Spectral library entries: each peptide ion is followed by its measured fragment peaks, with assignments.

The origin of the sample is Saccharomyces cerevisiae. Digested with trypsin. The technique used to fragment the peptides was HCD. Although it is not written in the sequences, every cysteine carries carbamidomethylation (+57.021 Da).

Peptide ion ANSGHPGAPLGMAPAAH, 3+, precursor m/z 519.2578
101.072[8]
110.072[13] "Imm-H"
120.082[19]
129.067[7]
129.103[21]
136.077[100]
143.119[15]
147.114[14]
156.078[33] "y(1)"
173.508[10]
175.073[6]
175.121[7]
183.151[8]
186.089[6] "b(2)"
187.146[7]
204.137[10]
207.115[8]
210.028[6]
218.152[7]
223.110[16]
227.116[9] "y(2)"
233.167[7]
240.137[6]
244.168[8]
247.110[17]
251.106[7]
257.127[11]
265.121[16]
275.106[6]
315.680[7]
369.733[14]
370.182[14]
389.150[9]
395.208[31] "y(4)"
418.260[73]
420.213[12]
459.145[11]
461.142[6]
466.246[14] "y(5)"
510.717[11]
558.215[8]
559.217[9]
560.211[6]
577.279[8]
612.797[6]
630.352[26]
641.405[6]
654.309[15] "y(7)"
690.291[10]
692.318[24] "b(8)"
694.330[9]
729.408[9]
738.459[30]
739.355[39]
744.396[10]
745.389[7]
776.385[9]
786.346[12]
822.415[6]
835.510[8]
873.378[12]
939.513[12]
959.477[9] "b(11)"
1001.489[6]
Certainty: near certain

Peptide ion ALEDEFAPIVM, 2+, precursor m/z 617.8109
86.095[7]
86.097[93] "Imm-L/I"
101.072[7]
102.056[8] "Imm-E"
104.054[18] "Imm-M"
120.082[45] "Imm-F"
129.103[12]
133.033[22]
136.077[18]
147.114[15]
150.060[100] "y(1)"
157.135[49] "a(2)"
169.135[8]
173.130[8]
173.508[91]
179.050[10]
183.151[33] "internal-PI-CO"
185.130[31] "b(2)"
185.167[16] "internal-IV-CO"
199.183[9]
201.125[12]
203.069[13]
211.146[30] "internal-PI"
213.162[8] "internal-IV"
219.115[7] "internal-FA"
227.069[6]
243.136[11] "internal-LE"
249.129[72] "y(2)"
258.147[7]
277.121[7] "internal-EF"
282.185[10] "internal-API"
292.135[7]
302.138[28]
310.217[14] "internal-PIV"
362.208[16]
392.150[12] "internal-DEF"
407.232[19]
411.228[8]
429.204[6] "b(4)"
437.205[7]
459.268[14] "y(4)"
463.188[13] "internal-DEFA"
475.292[8]
534.225[11]
540.236[8] "b(5)-H2O"
558.248[14] "b(5)"
569.312[7]
574.220[9]
592.231[15]
606.290[11]
647.311[9]
657.374[6]
663.268[13]
677.326[21]
705.316[19] "b(6)"
716.379[20]
735.449[9]
758.345[9] "b(7)-H2O"
758.423[7]
776.354[42] "b(7)"
822.481[38]
873.412[15] "b(8)"
935.564[20]
986.497[10] "b(9)"
Certainty: near certain

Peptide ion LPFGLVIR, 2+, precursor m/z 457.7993
78.273[4]
84.045[4]
84.082[6]
86.097[100] "Imm-L/I"
86.100[4]
98.061[3]
101.072[3]
110.072[9]
120.082[30] "Imm-F"
129.104[6]
130.088[4]
133.087[3]
136.077[10]
143.119[3]
147.114[9]
147.441[4]
147.450[7]
147.460[13]
147.469[4]
147.479[5]
147.487[3]
156.079[5]
157.135[12]
159.094[9]
170.062[8]
173.131[6]
173.508[32]
175.121[15] "y(1)"
182.083[4]
183.152[18] "a(2)"
185.131[11]
185.167[3]
199.183[3]
201.126[5]
211.147[8] "b(2)"
213.101[4]
217.136[34] "internal-PF-CO"
245.131[11] "internal-PF"
260.200[3]
271.179[5] "y(2)-NH3"
288.206[6] "y(2)"
302.154[5] "internal-PFG"
352.731[3] "y(6)²⁺"
387.277[11] "y(3)"
401.257[68] "y(7)²⁺"
401.289[5]
415.240[3] "b(4)"
448.785[5]
500.363[7] "y(4)"
515.361[5]
516.320[5]
517.322[7]
531.278[3]
557.383[64] "y(5)"
586.398[5]
588.357[3]
630.408[8]
687.424[3] "y(6)-NH3"
704.452[92] "y(6)"
728.475[4]
729.475[13]
800.513[10]
801.508[28] "y(7)"
891.497[4]
Certainty: near certain